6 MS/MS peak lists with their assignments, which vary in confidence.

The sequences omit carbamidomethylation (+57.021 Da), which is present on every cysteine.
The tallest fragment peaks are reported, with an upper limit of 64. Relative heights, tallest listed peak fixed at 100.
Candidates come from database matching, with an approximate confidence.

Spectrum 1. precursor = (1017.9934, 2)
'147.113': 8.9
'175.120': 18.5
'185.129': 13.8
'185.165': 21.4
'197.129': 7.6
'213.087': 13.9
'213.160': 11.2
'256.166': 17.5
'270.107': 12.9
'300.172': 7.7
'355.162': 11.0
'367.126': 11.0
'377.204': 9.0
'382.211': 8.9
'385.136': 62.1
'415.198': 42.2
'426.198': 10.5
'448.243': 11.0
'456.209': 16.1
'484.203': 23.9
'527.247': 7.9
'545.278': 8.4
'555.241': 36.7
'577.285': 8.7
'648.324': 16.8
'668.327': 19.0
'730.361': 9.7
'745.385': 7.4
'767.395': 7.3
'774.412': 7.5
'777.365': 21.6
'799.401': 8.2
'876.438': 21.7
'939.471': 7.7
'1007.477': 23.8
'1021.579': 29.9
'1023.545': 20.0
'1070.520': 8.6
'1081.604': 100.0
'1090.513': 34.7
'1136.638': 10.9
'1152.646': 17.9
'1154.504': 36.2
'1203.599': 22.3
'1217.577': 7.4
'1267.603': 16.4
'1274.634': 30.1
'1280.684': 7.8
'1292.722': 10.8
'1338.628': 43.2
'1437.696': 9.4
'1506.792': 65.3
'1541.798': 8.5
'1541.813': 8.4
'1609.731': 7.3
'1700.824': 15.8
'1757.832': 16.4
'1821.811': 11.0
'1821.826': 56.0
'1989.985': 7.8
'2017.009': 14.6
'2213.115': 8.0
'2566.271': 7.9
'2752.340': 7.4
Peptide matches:
  VLPDGDVAIM[Oxidation]MVEAEATEK as its M+1 isotope - 95%
Labelled peaks: {"y1": 147.113, "y3": 377.204, "y4": 448.243, "y5": 577.285, "y6": 648.324, "y7": 777.365, "y8": 876.438, "y9": 1007.477, "y10": 1154.504, "y11": 1267.603, "y12": 1338.628, "y13": 1437.696, "y15": 1609.731, "y17": 1821.826, "b2": 213.160, "b8": 767.395, "y10-CH4SO": 1090.513, "y11-CH4SO": 1203.599, "y12-CH4SO": 1274.634, "y17-CH4SO": 1757.832, "a2": 185.165, "int. PDG": 270.107, "int. PDGD": 385.136, "int. PDGDV": 484.203, "int. PDGDVA": 555.241}

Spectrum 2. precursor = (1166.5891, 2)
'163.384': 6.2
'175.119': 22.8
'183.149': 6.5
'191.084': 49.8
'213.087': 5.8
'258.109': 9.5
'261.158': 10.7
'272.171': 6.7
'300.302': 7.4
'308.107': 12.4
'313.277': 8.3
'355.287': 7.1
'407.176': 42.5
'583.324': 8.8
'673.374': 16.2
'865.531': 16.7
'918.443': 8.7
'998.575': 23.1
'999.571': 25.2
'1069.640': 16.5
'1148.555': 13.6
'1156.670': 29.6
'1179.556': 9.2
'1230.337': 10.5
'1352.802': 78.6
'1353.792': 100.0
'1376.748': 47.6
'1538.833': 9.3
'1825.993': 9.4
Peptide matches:
  CFVVDGDGEPVSPSAITALVAAR as its M+1 isotope - 90%
Labelled peaks: {"y1": 175.119, "y11": 1069.640, "y12": 1156.670, "y14": 1352.802, "b2": 308.107, "b3": 407.176}

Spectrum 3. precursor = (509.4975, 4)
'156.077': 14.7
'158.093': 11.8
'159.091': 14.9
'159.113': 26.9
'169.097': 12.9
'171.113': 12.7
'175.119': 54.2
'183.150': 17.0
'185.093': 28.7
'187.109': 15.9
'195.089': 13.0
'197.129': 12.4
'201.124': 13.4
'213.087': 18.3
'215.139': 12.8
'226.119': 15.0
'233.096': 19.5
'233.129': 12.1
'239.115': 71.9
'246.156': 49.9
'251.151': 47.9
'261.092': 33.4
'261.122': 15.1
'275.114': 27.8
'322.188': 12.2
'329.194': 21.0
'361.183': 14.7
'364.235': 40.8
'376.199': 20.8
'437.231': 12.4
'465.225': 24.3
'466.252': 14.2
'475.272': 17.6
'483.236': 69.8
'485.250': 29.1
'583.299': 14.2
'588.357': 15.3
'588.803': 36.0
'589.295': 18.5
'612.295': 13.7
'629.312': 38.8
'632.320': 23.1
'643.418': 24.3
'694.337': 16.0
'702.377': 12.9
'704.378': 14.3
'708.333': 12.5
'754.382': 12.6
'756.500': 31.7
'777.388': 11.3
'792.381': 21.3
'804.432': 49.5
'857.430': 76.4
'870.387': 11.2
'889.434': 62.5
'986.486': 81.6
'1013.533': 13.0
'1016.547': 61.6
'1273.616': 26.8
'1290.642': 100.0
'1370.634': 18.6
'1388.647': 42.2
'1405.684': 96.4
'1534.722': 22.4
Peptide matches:
  HTPFFN[Deamidated]NYRPQFYFR - 75%
  HTPFFNN[Deamidated]YRPQFYFR - 10%
Labelled peaks (best match): {"y1": 175.119, "y2": 322.188, "y3": 485.250, "y4": 632.320, "y6": 857.430, "y7": 1013.533, "y8^2": 588.803, "y9": 1290.642, "b2": 239.115, "b4": 483.236, "y1-NH3": 158.093, "y9-NH3": 1273.616, "y10-NH3": 1388.647, "b4-H2O": 465.225, "b5-H2O": 612.295}

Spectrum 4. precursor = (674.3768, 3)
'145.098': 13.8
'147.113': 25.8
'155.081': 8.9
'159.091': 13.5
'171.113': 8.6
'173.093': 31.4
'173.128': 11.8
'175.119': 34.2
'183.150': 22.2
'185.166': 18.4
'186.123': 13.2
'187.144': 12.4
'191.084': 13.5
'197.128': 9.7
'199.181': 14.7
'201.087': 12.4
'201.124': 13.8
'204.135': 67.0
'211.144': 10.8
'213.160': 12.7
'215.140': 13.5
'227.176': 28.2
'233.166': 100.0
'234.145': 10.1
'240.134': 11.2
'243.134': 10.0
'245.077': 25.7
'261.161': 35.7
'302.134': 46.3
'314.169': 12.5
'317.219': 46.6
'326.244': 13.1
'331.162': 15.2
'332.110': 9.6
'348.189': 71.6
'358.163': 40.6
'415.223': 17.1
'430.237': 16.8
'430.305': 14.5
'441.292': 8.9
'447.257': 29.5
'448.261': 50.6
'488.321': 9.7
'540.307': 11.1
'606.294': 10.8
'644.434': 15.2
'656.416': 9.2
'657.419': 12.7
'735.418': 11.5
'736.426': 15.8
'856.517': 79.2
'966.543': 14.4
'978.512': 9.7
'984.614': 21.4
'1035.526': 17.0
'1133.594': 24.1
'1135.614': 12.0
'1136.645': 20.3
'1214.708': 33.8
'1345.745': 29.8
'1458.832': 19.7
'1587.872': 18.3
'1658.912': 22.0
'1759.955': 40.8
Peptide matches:
  LFTAELMTEKPDLTLLGK as its M+1 isotope - 99%
Labelled peaks: {"y1": 147.113, "y2": 204.135, "y3": 317.219, "y4": 430.305, "y6": 644.434, "y8": 856.517, "y9": 984.614, "y11": 1214.708, "y12": 1345.745, "y13": 1458.832, "y14": 1587.872, "y15": 1658.912, "y16": 1759.955, "b2": 261.161, "y2-H2O": 186.123, "a2": 233.166, "int. TAE": 302.134, "int. TAEL": 415.223, "int. PDLTL": 540.307}

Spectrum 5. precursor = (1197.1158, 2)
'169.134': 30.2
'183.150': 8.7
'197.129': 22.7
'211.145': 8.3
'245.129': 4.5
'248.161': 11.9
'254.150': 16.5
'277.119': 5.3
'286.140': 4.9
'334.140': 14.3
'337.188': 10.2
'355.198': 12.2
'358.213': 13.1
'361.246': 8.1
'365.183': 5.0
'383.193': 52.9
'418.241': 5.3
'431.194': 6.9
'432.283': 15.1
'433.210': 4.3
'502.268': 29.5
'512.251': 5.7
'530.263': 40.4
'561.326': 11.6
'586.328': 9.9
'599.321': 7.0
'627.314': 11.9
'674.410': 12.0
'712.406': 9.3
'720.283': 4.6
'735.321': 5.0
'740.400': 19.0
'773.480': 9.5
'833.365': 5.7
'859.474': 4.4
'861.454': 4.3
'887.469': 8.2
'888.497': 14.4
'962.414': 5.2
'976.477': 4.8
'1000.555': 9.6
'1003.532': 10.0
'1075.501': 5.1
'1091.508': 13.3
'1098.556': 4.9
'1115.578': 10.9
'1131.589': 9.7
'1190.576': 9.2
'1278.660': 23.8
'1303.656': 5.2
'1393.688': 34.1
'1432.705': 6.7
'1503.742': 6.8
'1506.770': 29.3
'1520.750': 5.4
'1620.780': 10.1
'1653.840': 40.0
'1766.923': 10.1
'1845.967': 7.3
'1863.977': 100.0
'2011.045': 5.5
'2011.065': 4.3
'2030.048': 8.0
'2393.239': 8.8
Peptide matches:
  PVGEFPIFLDFQDDVLEALTK - 99%
Labelled peaks: {"y2": 248.161, "y3": 361.246, "y4": 432.283, "y5": 561.326, "y6": 674.410, "y7": 773.480, "y8": 888.497, "y9": 1003.532, "y10": 1131.589, "y11": 1278.660, "y12": 1393.688, "y13": 1506.770, "y14": 1653.840, "y15": 1766.923, "y16": 1863.977, "y17": 2011.045, "b2": 197.129, "b3": 254.150, "b4": 383.193, "b5": 530.263, "b6": 627.314, "b7": 740.400, "b8": 887.469, "b9": 1000.555, "b10": 1115.578, "y16-H2O": 1845.967, "b4-H2O": 365.183, "b5-H2O": 512.251, "a2": 169.134, "a4": 355.198, "a5": 502.268, "a6": 599.321, "a7": 712.406, "a8": 859.474, "precursor": 2393.239, "int. PI-CO": 183.150, "int. PI": 211.145, "int. FP": 245.129, "int. EF": 277.119, "int. VGE": 286.140, "int. GEF": 334.140, "int. FPI": 358.213, "int. GEFP": 431.194, "int. VGEF": 433.210, "int. PIFLD": 586.328}

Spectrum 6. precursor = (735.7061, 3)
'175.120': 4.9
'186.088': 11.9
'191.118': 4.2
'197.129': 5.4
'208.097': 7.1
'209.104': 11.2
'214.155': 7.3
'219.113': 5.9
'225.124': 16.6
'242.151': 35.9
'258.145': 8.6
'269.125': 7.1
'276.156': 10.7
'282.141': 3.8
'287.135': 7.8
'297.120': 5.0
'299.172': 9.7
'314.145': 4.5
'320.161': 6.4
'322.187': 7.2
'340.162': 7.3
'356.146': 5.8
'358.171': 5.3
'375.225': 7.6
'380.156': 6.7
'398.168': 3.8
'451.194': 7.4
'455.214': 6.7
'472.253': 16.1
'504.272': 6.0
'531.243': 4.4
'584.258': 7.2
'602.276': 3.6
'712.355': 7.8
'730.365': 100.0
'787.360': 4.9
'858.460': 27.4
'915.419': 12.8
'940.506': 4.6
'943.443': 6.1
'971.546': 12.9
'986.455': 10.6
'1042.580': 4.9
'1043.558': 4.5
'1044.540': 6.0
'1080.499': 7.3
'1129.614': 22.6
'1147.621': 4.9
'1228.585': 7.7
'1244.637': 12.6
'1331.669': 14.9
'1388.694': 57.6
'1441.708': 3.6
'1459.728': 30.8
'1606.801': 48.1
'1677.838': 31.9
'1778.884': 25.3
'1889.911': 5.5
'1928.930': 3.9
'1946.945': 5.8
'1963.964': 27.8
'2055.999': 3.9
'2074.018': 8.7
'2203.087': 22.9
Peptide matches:
  LQGQTAFAGSDSALKPEEVEK - 99%
Labelled peaks: {"y2": 276.156, "y3": 375.225, "y4": 504.272, "y6": 730.365, "y7": 858.460, "y8": 971.546, "y9": 1042.580, "y10": 1129.614, "y11": 1244.637, "y12": 1331.669, "y13": 1388.694, "y14": 1459.728, "y15": 1606.801, "y16": 1677.838, "y17": 1778.884, "y19": 1963.964, "b2": 242.151, "b3": 299.172, "y2-H2O": 258.145, "y6-H2O": 712.355, "y14-H2O": 1441.708, "y18-NH3": 1889.911, "y19-NH3": 1946.945, "y20-H2O": 2074.018, "b2-NH3": 225.124, "a2": 214.155, "int. QG": 186.088, "int. AF-CO": 191.118, "int. AF": 219.113, "int. GQT-H2O": 269.125, "int. GQT": 287.135, "int. QGQ": 314.145, "int. TAF": 320.161, "int. PEE": 356.146, "int. GQTA": 358.171, "int. PEEV": 455.214, "int. PEEVE": 584.258}

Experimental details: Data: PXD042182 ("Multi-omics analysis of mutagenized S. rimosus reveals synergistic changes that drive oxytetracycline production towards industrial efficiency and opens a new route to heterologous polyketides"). The analysed material came from Streptomyces rimosus subsp. rimosus. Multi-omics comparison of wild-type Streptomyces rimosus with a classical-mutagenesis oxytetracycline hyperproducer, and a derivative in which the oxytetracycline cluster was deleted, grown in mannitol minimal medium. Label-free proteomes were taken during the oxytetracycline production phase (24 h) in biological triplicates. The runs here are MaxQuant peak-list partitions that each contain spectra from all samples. Enzyme: trypsin. Instrument used: Q Exactive HF. The peak lists were processed by MaxQuant, which moves fragments of known charge to their 1+ m/z.